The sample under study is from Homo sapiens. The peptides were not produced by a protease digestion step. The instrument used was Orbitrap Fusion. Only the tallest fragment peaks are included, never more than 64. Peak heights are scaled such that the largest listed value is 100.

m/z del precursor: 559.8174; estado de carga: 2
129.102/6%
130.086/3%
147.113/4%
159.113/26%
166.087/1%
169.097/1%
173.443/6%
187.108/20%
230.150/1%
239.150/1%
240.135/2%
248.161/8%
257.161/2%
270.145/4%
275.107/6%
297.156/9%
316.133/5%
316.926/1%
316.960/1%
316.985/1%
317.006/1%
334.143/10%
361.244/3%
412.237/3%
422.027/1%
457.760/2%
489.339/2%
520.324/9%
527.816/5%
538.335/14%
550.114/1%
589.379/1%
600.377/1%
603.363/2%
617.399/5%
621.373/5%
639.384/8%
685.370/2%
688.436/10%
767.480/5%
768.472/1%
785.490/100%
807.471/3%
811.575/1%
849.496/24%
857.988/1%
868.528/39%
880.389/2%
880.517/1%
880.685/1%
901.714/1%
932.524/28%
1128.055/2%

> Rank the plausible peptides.
SVM[+15.9949]PAQKITK
Match confidence: 99%
Lower-ranked matches: none in contention

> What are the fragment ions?
m/z 129.102: y1-H2O
m/z 130.086: y1-NH3
m/z 147.113: y1
m/z 159.113: a2
m/z 169.097: b2-H2O
m/z 187.108: b2
m/z 230.150: y2-H2O
m/z 248.161: y2
m/z 257.161: int QK
m/z 270.145: b3-CH4SO
m/z 297.156: int PAQ
m/z 316.133: b3-H2O
m/z 334.143: b3
m/z 361.244: y3
m/z 457.760: y8-H2O^2+
m/z 489.339: y4
m/z 527.816: precursor-CH4SO^2+
m/z 538.335: int PAQKI
m/z 600.377: y5-NH3
m/z 617.399: y5
m/z 639.384: int PAQKIT
m/z 688.436: y6
m/z 767.480: y7-H2O
m/z 785.490: y7
m/z 807.471: b8-CH4SO
m/z 868.528: y8-CH4SO
m/z 932.524: y8